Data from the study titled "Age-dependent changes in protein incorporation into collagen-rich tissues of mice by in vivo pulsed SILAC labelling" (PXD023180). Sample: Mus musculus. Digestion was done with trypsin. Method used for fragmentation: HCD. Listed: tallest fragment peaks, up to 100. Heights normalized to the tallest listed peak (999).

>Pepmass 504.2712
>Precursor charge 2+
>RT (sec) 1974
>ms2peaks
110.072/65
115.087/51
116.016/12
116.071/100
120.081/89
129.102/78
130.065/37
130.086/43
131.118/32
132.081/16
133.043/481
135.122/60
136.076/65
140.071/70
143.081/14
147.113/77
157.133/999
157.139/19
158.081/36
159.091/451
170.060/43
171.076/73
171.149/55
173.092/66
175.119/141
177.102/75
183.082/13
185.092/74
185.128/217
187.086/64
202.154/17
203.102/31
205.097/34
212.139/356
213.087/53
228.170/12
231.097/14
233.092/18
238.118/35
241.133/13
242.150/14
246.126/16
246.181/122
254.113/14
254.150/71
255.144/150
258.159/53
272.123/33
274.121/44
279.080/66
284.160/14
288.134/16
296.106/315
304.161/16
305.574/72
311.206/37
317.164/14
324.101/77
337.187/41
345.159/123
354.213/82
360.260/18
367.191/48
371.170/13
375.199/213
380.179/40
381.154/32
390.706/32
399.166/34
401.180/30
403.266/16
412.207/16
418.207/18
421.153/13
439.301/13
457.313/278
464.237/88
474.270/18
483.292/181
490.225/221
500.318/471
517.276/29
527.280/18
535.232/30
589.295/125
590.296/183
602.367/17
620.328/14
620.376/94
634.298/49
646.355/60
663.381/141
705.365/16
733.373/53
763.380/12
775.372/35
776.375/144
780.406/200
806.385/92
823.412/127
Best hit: ALC[Carbamidomethyl]YPR[Deamidated]VK 90%
Monoisotopic mass: 1006.5270 Da | Intensity explained: 40% | Order not fixed by the main ion series: A1-L2
Annotated peaks: y1 = 147.113, y2 = 246.181, y3 = 403.266, y4 = 500.318, y5 = 663.381, y6 = 823.412, y6²⁺ = 412.207, b2 = 185.128, b3 = 345.159, y1-H2O = 129.102, y1-NH3 = 130.086, y2-H2O = 228.170, y4-NH3 = 483.292, y4-NH3²⁺ = 242.150, y5-NH3 = 646.355, y6-NH3 = 806.385, a2 = 157.133, a3 = 317.164, internal PR[Deamidated]V = 354.213, internal YPR[Deamidated] = 418.207, internal C[Carbamidomethyl]YP = 421.153, internal YPR[Deamidated]V = 517.276, C(cam) immonium = 133.043, Y immonium = 136.076